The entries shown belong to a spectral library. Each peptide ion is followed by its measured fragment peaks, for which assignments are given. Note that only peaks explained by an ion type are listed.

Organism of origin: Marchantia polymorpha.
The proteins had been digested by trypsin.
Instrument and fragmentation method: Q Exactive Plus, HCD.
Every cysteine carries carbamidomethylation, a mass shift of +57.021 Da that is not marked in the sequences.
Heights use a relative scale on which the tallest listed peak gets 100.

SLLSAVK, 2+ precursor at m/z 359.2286
Peak: 129.102 / 8 [y1-H2O]
Peak: 130.086 / 5 [y1-NH3]
Peak: 131.081 / 1 [int. SA-CO]
Peak: 147.112 / 12 [y1]
Peak: 159.076 / 2 [int. SA]
Peak: 173.128 / 100 [a2]
Peak: 183.113 / 3 [b2-H2O]
Peak: 199.180 / 2 [int. LL-CO]
Peak: 201.123 / 20 [b2]
Peak: 227.175 / 1 [int. LL]
Peak: 228.170 / 1 [y2-H2O]
Peak: 246.180 / 10 [y2]
Peak: 254.149 / 10 [int. LSA-H2O]
Peak: 272.159 / 8 [int. LSA]
Peak: 317.217 / 5 [y3]
Peak: 371.229 / 3 [int. LSAV]
Peak: 404.249 / 21 [y4]
Peak: 499.322 / 3 [y5-H2O]
Peak: 517.333 / 52 [y5]
Peak: 630.416 / 2 [y6]
Estimated confidence: 99%

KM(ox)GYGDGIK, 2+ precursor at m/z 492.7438
Peak: 101.107 / 6 [a1]
Peak: 129.102 / 100 [y1-H2O]
Peak: 130.086 / 33 [y1-NH3]
Peak: 147.113 / 62 [y1]
Peak: 212.139 / 16 [b2-CH4SO]
Peak: 276.136 / 6 [b2]
Peak: 317.218 / 38 [y3]
Peak: 460.745 / 58 [precursor-CH4SO++]
Peak: 484.231 / 19 [precursor-NH3++]
Peak: 489.265 / 6 [y5]
Peak: 604.271 / 10 [b6-CH4SO]
Peak: 668.270 / 11 [b6]
Peak: 709.351 / 45 [y7]
Peak: 725.285 / 11 [b7]
Peak: 774.378 / 11 [b8-CH4SO]
Peak: 792.389 / 34 [y8-CH4SO]
Peak: 838.375 / 9 [b8]
Peak: 856.383 / 23 [y8]
Estimated confidence: 99%

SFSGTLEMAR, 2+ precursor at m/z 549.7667
Peak: 120.081 / 78 [Imm-F]
Peak: 175.119 / 8 [y1]
Peak: 207.112 / 100 [a2]
Peak: 235.107 / 21 [b2]
Peak: 246.156 / 3 [y2]
Peak: 322.139 / 3 [b3]
Peak: 377.196 / 7 [y3]
Peak: 423.709 / 5 [y8-H2O++]
Peak: 506.238 / 14 [y4]
Peak: 619.323 / 12 [y5]
Peak: 720.370 / 9 [y6]
Peak: 777.391 / 21 [y7]
Peak: 846.408 / 9 [y8-H2O]
Peak: 864.422 / 76 [y8]
Estimated confidence: 99%

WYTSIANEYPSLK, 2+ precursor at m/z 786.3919
Peak: 129.102 / 16 [y1-H2O]
Peak: 136.075 / 22 [Imm-Y]
Peak: 147.112 / 12 [y1]
Peak: 159.091 / 49 [Imm-W]
Peak: 260.197 / 7 [y2]
Peak: 322.154 / 100 [a2]
Peak: 347.229 / 7 [y3]
Peak: 350.149 / 33 [b2]
Peak: 444.280 / 81 [y4]
Peak: 451.196 / 15 [b3]
Peak: 520.217 / 10 [b4-H2O]
Peak: 607.344 / 27 [y5]
Peak: 736.386 / 10 [y6]
Peak: 777.380 / 8 [precursor-H2O++]
Peak: 850.428 / 26 [y7]
Peak: 921.464 / 72 [y8]
Peak: 1034.550 / 21 [y9]
Peak: 1121.582 / 35 [y10]
Peak: 1222.627 / 74 [y11]
Peak: 1367.688 / 8 [y12-H2O]
Peak: 1385.693 / 14 [y12]
Estimated confidence: 99%